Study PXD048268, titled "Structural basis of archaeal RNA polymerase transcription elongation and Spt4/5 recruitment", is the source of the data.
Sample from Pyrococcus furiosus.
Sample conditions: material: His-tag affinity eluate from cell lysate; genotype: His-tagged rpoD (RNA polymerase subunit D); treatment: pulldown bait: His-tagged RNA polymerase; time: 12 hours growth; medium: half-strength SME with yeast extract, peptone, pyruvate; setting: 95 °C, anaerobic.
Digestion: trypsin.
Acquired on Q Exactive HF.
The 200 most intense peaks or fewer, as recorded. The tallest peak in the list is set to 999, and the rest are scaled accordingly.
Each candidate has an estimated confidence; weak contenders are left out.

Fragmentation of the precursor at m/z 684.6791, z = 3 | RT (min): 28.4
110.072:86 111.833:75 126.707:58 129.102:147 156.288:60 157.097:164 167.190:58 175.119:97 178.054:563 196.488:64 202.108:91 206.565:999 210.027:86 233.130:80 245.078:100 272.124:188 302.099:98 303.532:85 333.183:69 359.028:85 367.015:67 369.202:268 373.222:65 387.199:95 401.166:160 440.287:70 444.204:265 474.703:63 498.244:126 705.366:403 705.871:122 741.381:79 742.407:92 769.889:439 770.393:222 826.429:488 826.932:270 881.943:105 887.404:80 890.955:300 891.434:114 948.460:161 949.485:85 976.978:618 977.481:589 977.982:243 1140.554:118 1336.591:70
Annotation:
976.978 y17^2
977.481 y17^2 M+1
826.429 y14^2
769.889 y13^2
705.366 y12^2
890.955 y15^2
826.932 y14^2 M+1
369.202 y3
444.204 y7^2
977.982 y17^2 M+2
770.393 y13^2 M+1
272.124 b3
157.097 b2
948.460 y16^2
401.166 b4
129.102 a2
498.244 y4
705.871 y12^2 M+1
1140.554 y10
881.943 y15-H2O^2
245.078 internal DE
302.099 internal GDE
175.119 y1
110.072 imm(H)
887.404 y7
Hits:
#1 VGDEIEIRPGVPYEEHGR (prob. 99%)
Modifications: none
Calculated mass: 2051.0072 Da
Precursor error: +4.0 ppm
Explained intensity: 65%
Order not shown by the fragments: I7-R8, P9-V11, P12-E14, H16-G17